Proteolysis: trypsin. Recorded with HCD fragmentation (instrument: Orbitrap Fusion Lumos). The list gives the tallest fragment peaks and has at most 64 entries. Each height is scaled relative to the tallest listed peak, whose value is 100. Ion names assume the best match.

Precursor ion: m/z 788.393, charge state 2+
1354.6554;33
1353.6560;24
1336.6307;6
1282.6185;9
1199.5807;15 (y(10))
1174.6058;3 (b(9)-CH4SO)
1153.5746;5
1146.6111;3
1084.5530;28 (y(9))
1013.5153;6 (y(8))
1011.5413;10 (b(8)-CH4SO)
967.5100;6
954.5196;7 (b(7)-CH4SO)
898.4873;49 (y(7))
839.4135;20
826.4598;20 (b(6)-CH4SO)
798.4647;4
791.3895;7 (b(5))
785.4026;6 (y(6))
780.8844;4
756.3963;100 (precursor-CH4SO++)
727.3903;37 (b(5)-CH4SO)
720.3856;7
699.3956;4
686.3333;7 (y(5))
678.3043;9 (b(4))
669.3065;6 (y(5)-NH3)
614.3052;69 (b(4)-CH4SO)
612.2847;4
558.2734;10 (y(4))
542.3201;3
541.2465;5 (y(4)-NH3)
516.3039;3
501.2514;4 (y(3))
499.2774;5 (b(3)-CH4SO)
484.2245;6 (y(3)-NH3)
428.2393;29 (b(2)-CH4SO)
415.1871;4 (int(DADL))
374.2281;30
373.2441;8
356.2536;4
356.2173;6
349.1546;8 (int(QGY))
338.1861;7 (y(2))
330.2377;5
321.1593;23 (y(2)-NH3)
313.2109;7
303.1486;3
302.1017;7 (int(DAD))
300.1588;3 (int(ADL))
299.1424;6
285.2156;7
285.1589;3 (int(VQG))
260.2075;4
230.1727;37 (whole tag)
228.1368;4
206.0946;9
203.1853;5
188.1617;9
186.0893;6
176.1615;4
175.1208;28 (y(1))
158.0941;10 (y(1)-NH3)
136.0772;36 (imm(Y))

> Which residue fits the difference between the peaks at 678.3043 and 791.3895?
The gap is 113.0852, which matches leucine or isoleucine (L/I), residue mass 113.0841.

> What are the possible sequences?
[TMT6plex]-M[Oxidation]DADLVQGYYR, 99%

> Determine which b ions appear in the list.
b4 and b5.

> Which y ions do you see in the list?
y1, y2, y3, y4, y5, y6, y7, y8, y9 and y10.

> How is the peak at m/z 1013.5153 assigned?
The peak at m/z 1013.5153 belongs to y(8), i.e. the last 8 residues (DLVQGYYR), charge 1+.